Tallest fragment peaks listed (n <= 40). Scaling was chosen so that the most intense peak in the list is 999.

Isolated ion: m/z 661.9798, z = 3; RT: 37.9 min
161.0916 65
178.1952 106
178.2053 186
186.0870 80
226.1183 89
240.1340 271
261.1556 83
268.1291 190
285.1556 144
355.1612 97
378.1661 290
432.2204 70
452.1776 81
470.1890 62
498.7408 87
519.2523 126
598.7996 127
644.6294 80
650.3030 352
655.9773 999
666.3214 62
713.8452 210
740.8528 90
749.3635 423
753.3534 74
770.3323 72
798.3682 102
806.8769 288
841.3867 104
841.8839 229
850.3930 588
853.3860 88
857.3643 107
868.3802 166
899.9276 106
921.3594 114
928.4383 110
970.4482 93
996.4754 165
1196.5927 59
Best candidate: QGVSDATESIKDSFSGNKN
Match confidence: 99%
Competing matches: nothing close
PTMs: none
Chemical formula: C81H130N24O34
Precursor mass error: -0.3 ppm
Explained intensity: 76%
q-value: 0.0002
Protein's organism: Physcomitrium patens
Residues the ladder does not order: T7-E8, S9-I10, G16-N17, K18-N19
Peak annotations:
  186.0870 b2
  261.1556 y2
  268.1291 b3-NH3
  285.1556 b3
  355.1612 b4-NH3
  432.2204 y4
  470.1890 b5-NH3
  498.7408 y9++
  519.2523 y5
  598.7996 y11++
  655.9773 precursor-H2O+++
  666.3214 y6
  713.8452 y13++
  740.8528 y14-NH3++
  749.3635 y14++
  753.3534 y7
  770.3323 b8-H2O
  798.3682 y15-NH3++
  806.8769 y15++
  841.3867 y16-H2O++
  841.8839 y16-NH3++
  850.3930 y16++
  853.3860 b17-H2O++
  857.3643 b9-H2O
  868.3802 y8
  899.9276 y17++
  928.4383 y18++
  970.4482 b10-H2O
  996.4754 y9
  1196.5927 y11

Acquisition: Species sampled: Physcomitrium patens. Recorded for this sample: material: gametophore; extract: endogenous peptides. There was no protease digestion in this experiment. Recorded with HCD fragmentation (instrument: Q Exactive HF).